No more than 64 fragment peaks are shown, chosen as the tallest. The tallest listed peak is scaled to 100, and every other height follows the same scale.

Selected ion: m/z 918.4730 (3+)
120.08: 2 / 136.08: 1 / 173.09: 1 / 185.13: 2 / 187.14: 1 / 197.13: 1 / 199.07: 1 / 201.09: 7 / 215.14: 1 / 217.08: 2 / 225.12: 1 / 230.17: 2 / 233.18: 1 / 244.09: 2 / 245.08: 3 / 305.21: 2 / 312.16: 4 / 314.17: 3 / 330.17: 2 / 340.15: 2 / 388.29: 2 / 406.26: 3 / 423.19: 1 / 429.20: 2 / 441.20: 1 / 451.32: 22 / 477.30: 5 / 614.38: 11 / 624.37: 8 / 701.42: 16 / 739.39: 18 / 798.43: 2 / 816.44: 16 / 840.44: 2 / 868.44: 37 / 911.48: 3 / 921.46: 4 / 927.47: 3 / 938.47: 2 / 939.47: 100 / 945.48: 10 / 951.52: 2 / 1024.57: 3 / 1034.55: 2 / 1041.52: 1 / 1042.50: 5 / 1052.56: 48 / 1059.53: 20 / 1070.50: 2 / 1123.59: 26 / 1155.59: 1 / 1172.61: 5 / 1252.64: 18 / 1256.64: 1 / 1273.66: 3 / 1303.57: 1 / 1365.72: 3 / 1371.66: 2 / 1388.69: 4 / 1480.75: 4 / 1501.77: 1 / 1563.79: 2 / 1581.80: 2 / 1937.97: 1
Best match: [TMTpro]-TAFDEAIAELDTLNEDSYK[TMTpro]
ID confidence: near certain, 99%
Could also be: none
Mods: a TMTpro tag on the N-terminus and a TMTpro tag on K19; Molecular formula: C109[13C]14H191N23[15N]4O43; Calculated monoisotopic mass: 2752.3940 Da; Bond coverage: 18 of 18; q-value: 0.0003; Residues whose order the peaks leave open: none
Peak identities:
451.32,y1
614.38,y2
701.42,y3
816.44,y4
945.48,y5
1059.53,y6
1172.61,y7
1273.66,y8
1388.69,y9
1501.77,y10
406.26,b1
477.30,b2
624.37,b3
739.39,b4
868.44,b5
939.47,b6
1052.56,b7
1123.59,b8
1252.64,b9
1365.72,b10
1480.75,b11
1581.80,b12
1937.97,b15
798.43,y4-H2O
927.47,y5-H2O
1041.52,y6-H2O
1042.50,y6-NH3
1155.59,y7-NH3
1256.64,y8-NH3
1371.66,y9-NH3
921.46,b6-H2O
1034.55,b7-H2O
1563.79,b12-H2O
840.44,a5
911.48,a6
1024.57,a7
173.09,internal EA-CO
185.13,internal AI
187.14,internal TL-CO
197.13,internal TL-H2O
199.07,internal DT-H2O
201.09,internal EA
215.14,internal TL
217.08,internal DT
244.09,internal NE
245.08,internal DE
312.16,internal LDT-H2O
314.17,internal EAI
330.17,internal LDT
429.20,internal DEAI
120.08,Imm-F
136.08,Imm-Y
305.21,tag ion

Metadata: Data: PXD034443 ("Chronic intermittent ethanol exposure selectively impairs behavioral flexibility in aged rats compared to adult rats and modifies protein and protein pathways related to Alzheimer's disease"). Source species: Rattus norvegicus. Conditions of this sample: material: hippocampus; time: aged (70 weeks old at start); tmt mix: ethanol gavage and water gavage rats; fraction: 18. Proteins were digested with trypsin. Instrument used: Q Exactive HF.